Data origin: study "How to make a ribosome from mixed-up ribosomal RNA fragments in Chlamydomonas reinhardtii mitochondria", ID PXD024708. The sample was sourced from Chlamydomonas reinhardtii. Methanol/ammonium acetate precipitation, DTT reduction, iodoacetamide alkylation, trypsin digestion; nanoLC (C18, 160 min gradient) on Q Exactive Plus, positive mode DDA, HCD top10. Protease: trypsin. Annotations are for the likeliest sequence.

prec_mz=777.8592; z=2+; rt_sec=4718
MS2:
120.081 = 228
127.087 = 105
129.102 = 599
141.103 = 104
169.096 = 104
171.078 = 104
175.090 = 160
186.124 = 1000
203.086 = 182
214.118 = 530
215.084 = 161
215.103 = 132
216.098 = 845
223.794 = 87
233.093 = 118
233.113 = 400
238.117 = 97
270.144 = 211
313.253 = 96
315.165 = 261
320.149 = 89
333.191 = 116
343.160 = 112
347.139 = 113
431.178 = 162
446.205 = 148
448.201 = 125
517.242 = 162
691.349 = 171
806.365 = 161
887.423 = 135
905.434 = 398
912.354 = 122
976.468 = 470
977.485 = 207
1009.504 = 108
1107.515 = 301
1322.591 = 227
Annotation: immonium F (120.081), b2-NH3 (169.096), internal AM-CO (175.090), b2 (186.124), internal AM (203.086), internal NV (214.118), internal MT-H2O (215.084), y2-H2O (215.103), internal TN (216.098), internal MT (233.093), y2 (233.113), internal TNV (315.165), b3 (333.191), internal QDV (343.160), internal MTN (347.139), y4-NH3 (431.178), internal MTNV (446.205), y4 (448.201), b6 (691.349), b7 (806.365), b8-H2O (887.423), b8 (905.434), b9 (976.468), b10 (1107.515), b12 (1322.591)
Peptide call: GKFTEQDVAMTNVD 99%
Elemental formula: C65H103N17O25S
Monoisotopic mass: 1553.7032 Da
Error: +0.4 ppm
Bond coverage: 8 of 13
Organism: Chlamydomonas reinhardtii
Precursor neutral mass: 1553.704 Da